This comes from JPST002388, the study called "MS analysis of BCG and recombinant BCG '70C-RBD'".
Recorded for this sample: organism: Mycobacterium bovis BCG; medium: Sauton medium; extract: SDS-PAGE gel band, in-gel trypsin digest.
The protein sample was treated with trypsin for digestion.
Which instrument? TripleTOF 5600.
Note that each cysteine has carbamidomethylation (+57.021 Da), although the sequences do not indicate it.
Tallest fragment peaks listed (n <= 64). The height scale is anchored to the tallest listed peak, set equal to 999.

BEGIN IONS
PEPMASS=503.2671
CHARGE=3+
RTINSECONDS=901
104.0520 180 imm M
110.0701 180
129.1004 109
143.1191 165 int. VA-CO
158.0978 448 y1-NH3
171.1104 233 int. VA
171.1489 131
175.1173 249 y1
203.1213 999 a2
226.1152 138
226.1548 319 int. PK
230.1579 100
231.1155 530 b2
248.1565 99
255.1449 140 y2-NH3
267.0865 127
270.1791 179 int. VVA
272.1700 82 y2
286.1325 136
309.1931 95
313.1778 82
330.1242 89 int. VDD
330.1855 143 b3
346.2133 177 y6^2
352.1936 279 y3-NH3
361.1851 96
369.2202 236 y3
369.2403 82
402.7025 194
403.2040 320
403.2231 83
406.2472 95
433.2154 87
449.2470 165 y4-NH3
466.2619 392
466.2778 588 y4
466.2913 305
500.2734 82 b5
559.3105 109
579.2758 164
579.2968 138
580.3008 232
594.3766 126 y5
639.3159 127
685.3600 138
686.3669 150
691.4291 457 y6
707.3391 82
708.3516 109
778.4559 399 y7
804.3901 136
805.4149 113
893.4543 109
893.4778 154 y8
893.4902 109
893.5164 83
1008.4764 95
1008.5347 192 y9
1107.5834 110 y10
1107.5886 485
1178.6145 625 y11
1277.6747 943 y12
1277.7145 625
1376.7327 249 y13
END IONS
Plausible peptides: {"MVVAVDDSPKPPPR": "firm, 99%"}
PTMs: none | Calculated mass: 1506.7864 Da | Error: -4.6 ppm | Matched intensity: 59% | Bond coverage: 13 of 13 | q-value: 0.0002 | Residues whose order the peaks leave open: none